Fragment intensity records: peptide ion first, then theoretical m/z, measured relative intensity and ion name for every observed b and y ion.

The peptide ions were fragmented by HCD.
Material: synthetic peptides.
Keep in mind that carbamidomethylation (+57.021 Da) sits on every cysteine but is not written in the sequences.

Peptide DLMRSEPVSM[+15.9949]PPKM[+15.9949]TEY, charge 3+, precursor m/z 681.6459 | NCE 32
{182.081, 1000} y1
{229.118, 158} b2
{311.124, 29} y2
{366.671, 91} b6 2+
{415.197, 278} b7 2+
{441.207, 348} y7 2+
{464.731, 48} b8 2+
{508.247, 62} b9 2+
{516.260, 101} b4
{581.765, 42} b10 2+
{603.292, 86} b5
{732.334, 687} b6
{784.355, 194} y6
{829.387, 91} b7
{881.407, 775} y7
{928.456, 363} b8
{931.428, 110} b16 2+
{1015.488, 190} b9
{1162.523, 283} b10

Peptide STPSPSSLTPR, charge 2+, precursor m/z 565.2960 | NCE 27
{175.119, 9} y1
{189.087, 106} b2
{272.172, 12} y2
{373.172, 14} b4
{373.219, 15} y3
{379.214, 399} y7 2+
{422.730, 40} y8 2+
{471.256, 1000} y9 2+
{486.303, 20} y4
{521.780, 21} y10 2+
{573.336, 30} y5
{660.367, 30} y6
{757.420, 334} y7
{844.452, 75} y8
{941.505, 257} y9

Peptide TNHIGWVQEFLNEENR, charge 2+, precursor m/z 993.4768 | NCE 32
{175.119, 51} y1
{216.098, 9} b2
{289.162, 99} y2
{353.157, 1000} b3
{418.204, 65} y3
{466.241, 232} b4
{523.262, 110} b5
{547.247, 41} y4
{661.290, 84} y5
{663.336, 7} b11 2+
{709.342, 114} b6
{774.374, 73} y6
{808.410, 78} b7
{817.402, 9} y13 2+
{885.932, 233} y14 2+
{921.442, 147} y7
{936.469, 30} b8
{942.953, 8} y15 2+
{1050.485, 119} y8
{1065.511, 32} b9
{1178.544, 268} y9
{1212.580, 20} b10
{1277.612, 262} y10
{1325.664, 16} b11
{1439.707, 7} b12
{1463.691, 145} y11
{1520.713, 810} y12
{1568.749, 9} b13
{1633.797, 206} y13
{1697.792, 9} b14
{1770.856, 9} y14

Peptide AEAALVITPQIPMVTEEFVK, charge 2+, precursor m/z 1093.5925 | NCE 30
{147.113, 13} y1
{201.087, 172} b2
{246.181, 24} y2
{272.124, 519} b3
{343.161, 527} b4
{393.250, 40} y3
{456.245, 771} b5
{522.292, 54} y4
{555.314, 678} b6
{651.335, 59} y5
{668.398, 127} b7
{709.373, 34} y12 2+
{752.383, 200} y6
{769.445, 115} b8
{851.451, 78} y7
{1079.544, 914} y9
{1192.628, 106} y10
{1320.687, 55} y11
{1417.740, 1000} y12
{1518.787, 436} y13
{1631.871, 248} y14
{1730.940, 71} y15

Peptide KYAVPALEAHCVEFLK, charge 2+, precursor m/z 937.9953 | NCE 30
{147.113, 47} y1
{260.197, 26} y2
{292.166, 23} b2
{363.203, 70} b3
{407.265, 73} y3
{462.271, 565} b4
{536.308, 42} y4
{707.363, 206} y12 2+
{734.866, 59} b13 2+
{743.445, 19} b7
{756.898, 59} y13 2+
{792.416, 59} y14 2+
{795.407, 69} y6
{808.401, 70} b14 2+
{864.943, 106} b15 2+
{872.488, 16} b8
{873.948, 51} y15 2+
{932.466, 84} y7
{1003.503, 87} y8
{1132.546, 84} y9
{1245.630, 51} y10
{1316.667, 23} y11
{1339.683, 14} b12
{1413.719, 1000} y12
{1512.788, 24} y13
{1583.825, 26} y14

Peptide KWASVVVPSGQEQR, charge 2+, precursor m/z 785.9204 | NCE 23
{175.119, 23} y1
{303.178, 53} y2
{315.182, 78} b2
{386.219, 59} b3
{473.251, 24} b4
{572.319, 194} b5
{617.300, 13} y5
{671.388, 190} b6
{704.332, 15} y6
{721.873, 105} y13 2+
{770.456, 527} b7
{801.385, 1000} y7
{900.453, 362} y8
{999.522, 444} y9
{1098.590, 97} y10
{1185.622, 162} y11
{1256.659, 224} y12
{1268.663, 22} b12
{1442.739, 60} y13